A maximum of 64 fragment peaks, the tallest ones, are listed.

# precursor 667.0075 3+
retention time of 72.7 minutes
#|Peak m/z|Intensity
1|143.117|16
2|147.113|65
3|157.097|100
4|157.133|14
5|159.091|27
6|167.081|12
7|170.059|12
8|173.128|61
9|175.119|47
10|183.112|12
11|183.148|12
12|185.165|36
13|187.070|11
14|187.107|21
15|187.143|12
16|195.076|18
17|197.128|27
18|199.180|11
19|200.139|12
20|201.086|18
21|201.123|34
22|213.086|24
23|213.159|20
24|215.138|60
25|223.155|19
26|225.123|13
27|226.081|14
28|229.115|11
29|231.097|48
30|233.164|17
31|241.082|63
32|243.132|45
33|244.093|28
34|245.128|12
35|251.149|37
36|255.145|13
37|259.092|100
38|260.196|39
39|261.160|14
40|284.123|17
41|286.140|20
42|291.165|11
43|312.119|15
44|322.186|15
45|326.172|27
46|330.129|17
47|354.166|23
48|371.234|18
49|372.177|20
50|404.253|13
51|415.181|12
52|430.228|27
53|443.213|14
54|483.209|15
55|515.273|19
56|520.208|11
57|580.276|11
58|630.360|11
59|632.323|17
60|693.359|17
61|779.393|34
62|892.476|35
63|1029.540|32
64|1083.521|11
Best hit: GVEEIEEALHLFENELK
Confidence: 0.99
Alternative assignments: none close
Molecular formula: C89H139N21O31; Calculated monoisotopic mass: 1997.9946 Da; Matched intensity: 30%; Cleavages seen: 9 of 16; Neutral mass: 1998.001 Da; Residues whose order the peaks leave open: G1-V2, I5-L9, E13-E15
Marked peaks: 147.113 y1; 260.196 y2; 632.323 y5; 779.393 y6; 892.476 y7; 1029.540 y8; 515.273 y8 2+; 157.097 b2; 286.140 b3; 415.181 b4; 312.119 int EEA-H2O; 322.186 int ALH; 330.129 int EEA; 354.166 int EEI-H2O; 372.177 int EEI; 443.213 int IEEA

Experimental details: Digestion was done with trypsin. Dissociation method: HCD.